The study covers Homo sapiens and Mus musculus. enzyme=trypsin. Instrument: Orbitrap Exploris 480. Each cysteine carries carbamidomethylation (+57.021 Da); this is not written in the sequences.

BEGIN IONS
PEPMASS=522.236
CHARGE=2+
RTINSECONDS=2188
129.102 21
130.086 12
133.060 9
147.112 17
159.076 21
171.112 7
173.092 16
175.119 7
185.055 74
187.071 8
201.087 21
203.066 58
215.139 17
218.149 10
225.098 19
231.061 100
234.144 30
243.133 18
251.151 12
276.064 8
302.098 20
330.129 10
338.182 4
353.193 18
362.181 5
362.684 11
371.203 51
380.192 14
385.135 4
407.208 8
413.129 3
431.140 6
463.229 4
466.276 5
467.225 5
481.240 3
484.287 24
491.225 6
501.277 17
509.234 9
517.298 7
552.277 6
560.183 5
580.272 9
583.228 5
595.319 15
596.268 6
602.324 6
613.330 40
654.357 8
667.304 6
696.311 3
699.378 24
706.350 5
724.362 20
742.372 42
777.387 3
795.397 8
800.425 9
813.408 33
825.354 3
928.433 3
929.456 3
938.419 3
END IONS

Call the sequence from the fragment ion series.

Precursor (2+) at m/z 522.236: neutral mass 1042.457 Da.

y series, C-terminal end first, starting from the mass of water plus a proton (19.018):
y1 147.112: +128.094 = K
y2 234.144: +87.032 = S
y3 371.203: +137.059 = H
y4 484.287: +113.084 = L/I
y5 613.330: +129.043 = E
y6 742.372: +129.042 = E
y7 813.408: +71.036 = A
y8 928.433: +115.025 = D
Remaining mass between the last y ion and MH+: 115.03 = D

b series from the N-terminal end, starting value H+ (1.007):
b2 231.061: +230.054 = tentatively D + D
b3 302.098: +71.037 = A
b4 431.140: +129.042 = E
b5 560.183: +129.043 = E

The matched peptide is DDAEEIHSK, calculated mass 1042.457 Da. These steps cannot tell L from I.

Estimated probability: 99%
Peak identities:
ion	m/z
y1-H2O	129.102
y1-NH3	130.086
y1	147.112
int(DA-CO)	159.076
int(AE-CO)	173.092
int(DA)	187.071
int(AE)	201.087
a2	203.066
int(EI-CO)	215.139
int(HS)	225.098
b2	231.061
y2	234.144
int(EI)	243.133
int(IH)	251.151
b3	302.098
int(AEE)	330.129
int(IHS)	338.182
y3-H2O	353.193
int(EIH-H2O)	362.181
y6-H2O++	362.684
y3	371.203
int(EIH)	380.192
y7++	407.208
b4-H2O	413.129
b4	431.140
y4-H2O	466.276
int(EIHS)	467.225
y4	484.287
int(EEIH)	509.234
b5	560.183
y5-H2O	595.319
y5	613.330
y6-H2O	724.362
y6	742.372
y7-H2O	795.397
y7	813.408
y8	928.433